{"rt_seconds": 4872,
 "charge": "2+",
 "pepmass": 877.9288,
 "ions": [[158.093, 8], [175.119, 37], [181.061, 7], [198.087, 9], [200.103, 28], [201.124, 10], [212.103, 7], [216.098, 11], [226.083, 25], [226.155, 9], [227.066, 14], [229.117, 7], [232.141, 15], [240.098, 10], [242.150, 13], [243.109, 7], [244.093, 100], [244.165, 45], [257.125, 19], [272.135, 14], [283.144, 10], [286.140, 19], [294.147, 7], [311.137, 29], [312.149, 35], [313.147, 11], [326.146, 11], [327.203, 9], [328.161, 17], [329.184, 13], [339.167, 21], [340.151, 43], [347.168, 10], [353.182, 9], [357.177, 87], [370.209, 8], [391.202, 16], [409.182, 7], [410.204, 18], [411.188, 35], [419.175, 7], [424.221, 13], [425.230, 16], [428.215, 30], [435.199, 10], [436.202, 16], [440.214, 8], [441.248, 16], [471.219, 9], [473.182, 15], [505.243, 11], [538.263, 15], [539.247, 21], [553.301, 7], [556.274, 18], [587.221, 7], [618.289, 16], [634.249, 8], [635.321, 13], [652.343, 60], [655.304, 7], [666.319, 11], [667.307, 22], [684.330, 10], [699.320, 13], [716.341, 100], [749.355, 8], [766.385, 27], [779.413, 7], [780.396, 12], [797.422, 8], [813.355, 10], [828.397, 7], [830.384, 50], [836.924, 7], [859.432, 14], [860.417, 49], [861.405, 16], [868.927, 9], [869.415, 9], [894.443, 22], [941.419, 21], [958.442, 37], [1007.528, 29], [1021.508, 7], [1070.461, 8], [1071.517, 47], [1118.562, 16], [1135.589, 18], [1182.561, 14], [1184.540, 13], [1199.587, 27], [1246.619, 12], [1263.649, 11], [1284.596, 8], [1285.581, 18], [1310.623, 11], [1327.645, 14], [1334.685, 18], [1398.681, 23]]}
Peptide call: QDIAQQLQNPNNM[+15.9949]PK
Posterior probability: 99%
Mods: oxidation on M13
Cleavages seen: 11 of 14
Cleavage: one end was not made by the enzyme
Stretches of unproven order: Q1-D2, P10-N11, P14-K15
Annotated peaks: 200.103: int AQ, 201.124: int DI-CO, 212.103: int NP, 216.098: a(2), 226.083: b(2)-H2O, 226.155: y(2)-H2O, 227.066: b(2)-NH3, 229.117: int DI, 242.150: int QL, 243.109: int QN, 244.093: b(2), 244.165: y(2), 257.125: int QQ, 326.146: int NPN, 327.203: y(3)-CH4SO, 328.161: int AQQ, 329.184: a(3), 339.167: b(3)-H2O, 340.151: b(3)-NH3, 357.177: b(3), 370.209: int QQL, 391.202: y(3), 410.204: b(4)-H2O, 411.188: b(4)-NH3, 428.215: b(4), 441.248: y(4)-CH4SO, 473.182: int PNNM[+15.9949], 505.243: y(4), 538.263: b(5)-H2O, 539.247: b(5)-NH3, 556.274: b(5), 652.343: y(6)-CH4SO, 666.319: b(6)-H2O, 667.307: b(6)-NH3, 684.330: b(6), 699.320: y(6)-NH3, 716.341: y(6), 766.385: y(7)-CH4SO, 779.413: b(7)-H2O, 780.396: b(7)-NH3, 797.422: b(7), 813.355: y(7)-NH3, 830.384: y(7), 868.927: parent-H2O++, 869.415: parent-NH3++, 894.443: y(8)-CH4SO, 941.419: y(8)-NH3, 958.442: y(8), 1007.528: y(9)-CH4SO, 1021.508: b(9)-H2O, 1118.562: b(10)-H2O, 1135.589: y(10)-CH4SO, 1182.561: y(10)-NH3, 1199.587: y(10), 1263.649: y(11)-CH4SO, 1310.623: y(11)-NH3, 1327.645: y(11), 1334.685: y(12)-CH4SO, 1398.681: y(12)

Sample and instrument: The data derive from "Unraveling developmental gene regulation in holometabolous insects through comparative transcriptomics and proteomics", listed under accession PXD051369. The sample was taken from Bombyx mori. Digestion: trypsin. Tandem mass spectra were obtained on Orbitrap Exploris 480 by means of HCD fragmentation.